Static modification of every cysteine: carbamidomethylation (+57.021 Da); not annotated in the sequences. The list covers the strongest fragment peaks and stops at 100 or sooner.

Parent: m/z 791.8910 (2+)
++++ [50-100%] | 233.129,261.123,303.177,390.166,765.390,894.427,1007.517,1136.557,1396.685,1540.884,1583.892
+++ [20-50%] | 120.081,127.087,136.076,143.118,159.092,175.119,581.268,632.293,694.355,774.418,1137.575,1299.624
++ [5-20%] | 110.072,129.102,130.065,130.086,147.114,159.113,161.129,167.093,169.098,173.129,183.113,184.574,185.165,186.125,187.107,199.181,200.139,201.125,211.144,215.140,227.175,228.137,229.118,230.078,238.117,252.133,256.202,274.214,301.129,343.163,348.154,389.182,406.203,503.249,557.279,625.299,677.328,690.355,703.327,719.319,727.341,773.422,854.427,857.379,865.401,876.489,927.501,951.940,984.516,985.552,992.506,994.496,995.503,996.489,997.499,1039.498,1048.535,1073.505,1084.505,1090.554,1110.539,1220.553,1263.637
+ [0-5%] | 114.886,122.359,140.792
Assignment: VSPYELEALYDQR (high, 99%)
Explained intensity: 42%; Bond coverage: 10 of 12; Observed mass: 1581.767 Da; Order not shown by the fragments: V1-S2, Y10-D11
Peak identities:
mz,ion
136.076,immonium Y
159.113,a2+
169.098,b2-H2O+
175.119,y1+
187.107,b2+
303.177,y2+
348.154,int. SPY
390.166,int. PYE
503.249,int. PYEL
581.268,y4+
632.293,int. PYELE
677.328,y5-NH3+
694.355,y5+
703.327,int. PYELEA
765.390,y6+
894.427,y7+
1007.517,y8+
1136.557,y9+
1299.624,y10+
1396.685,y11+

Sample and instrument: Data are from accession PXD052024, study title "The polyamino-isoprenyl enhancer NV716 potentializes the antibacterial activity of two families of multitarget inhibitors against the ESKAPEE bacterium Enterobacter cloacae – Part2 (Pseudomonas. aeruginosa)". Taxon: Pseudomonas aeruginosa BWHPSA046. Sample details: strain: PAO1; material: total cell lysate; extract: streptavidin enrichment of desthiobiotin-clicked proteins. The peptides result from digestion with trypsin. Measurements were performed with Q Exactive Plus as the instrument. These are deconvoluted peaks, so an ion of higher charge, the precursor included, can appear at its 1+ m/z.